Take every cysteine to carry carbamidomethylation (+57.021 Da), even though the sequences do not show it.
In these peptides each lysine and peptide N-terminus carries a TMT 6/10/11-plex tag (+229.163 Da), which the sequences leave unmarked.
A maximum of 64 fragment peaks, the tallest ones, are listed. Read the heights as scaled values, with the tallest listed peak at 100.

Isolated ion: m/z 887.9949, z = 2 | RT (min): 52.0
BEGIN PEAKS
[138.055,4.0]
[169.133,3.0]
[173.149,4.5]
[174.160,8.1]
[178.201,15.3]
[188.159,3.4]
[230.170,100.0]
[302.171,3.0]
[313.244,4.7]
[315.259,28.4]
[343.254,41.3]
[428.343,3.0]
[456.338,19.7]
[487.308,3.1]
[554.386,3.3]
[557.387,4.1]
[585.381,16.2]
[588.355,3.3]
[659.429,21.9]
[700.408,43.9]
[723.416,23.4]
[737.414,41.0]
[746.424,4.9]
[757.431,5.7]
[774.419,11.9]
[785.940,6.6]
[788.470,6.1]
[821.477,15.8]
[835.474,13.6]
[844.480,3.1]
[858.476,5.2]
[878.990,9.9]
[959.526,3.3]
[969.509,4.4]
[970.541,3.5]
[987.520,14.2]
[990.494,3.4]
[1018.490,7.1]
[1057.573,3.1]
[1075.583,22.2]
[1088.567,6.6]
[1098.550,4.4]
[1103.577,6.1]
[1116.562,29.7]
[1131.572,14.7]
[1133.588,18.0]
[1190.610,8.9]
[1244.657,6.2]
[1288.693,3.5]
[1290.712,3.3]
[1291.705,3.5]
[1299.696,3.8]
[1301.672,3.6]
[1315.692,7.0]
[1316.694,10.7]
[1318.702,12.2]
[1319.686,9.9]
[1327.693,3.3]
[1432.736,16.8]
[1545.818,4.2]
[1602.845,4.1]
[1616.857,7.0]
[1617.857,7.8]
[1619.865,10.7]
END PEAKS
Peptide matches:
1) IIEN(deam)GETEKPVS: 0.98
Chemical formula: C72[13C]8H133N15[15N]2O27
Calculated mass: 1773.9766 Da
Precursor mass error: -0.8 ppm
Bond coverage: 10 of 11
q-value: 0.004
Protein: Oligoribonuclease, mitochondrial (Rexo2, Q9D8S4)
Residues: 226-237
Taxon: Mus musculus
Neutral mass: 1773.975 Da
Stretches of unproven order: E6-T7
Peaks accounted for: tag ion 230.170, y3 302.171, a1 315.259, b1 343.254, a2 428.343, b2 456.338, EK internal 487.308, KPV internal 554.386, a3 557.387, b3 585.381, TEK internal 588.355, y4 659.429, b4 700.408, b9++ 737.414, b5 757.431, b10++ 785.940, y5 788.470, b11++ 835.474, precursor-H2O++ 878.990, a7 959.526, b7-H2O 969.509, b7 987.520, y8-H2O 1057.573, y8 1075.583, a8 1088.567, b8-H2O 1098.550, b8 1116.562, y9 1190.610, y11 1432.736

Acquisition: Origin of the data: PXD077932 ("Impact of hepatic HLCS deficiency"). Material from Mus musculus was analysed. Enzymatic digestion was performed using trypsin. For these measurements the instrument was Orbitrap Fusion Lumos and fragmentation was done by HCD.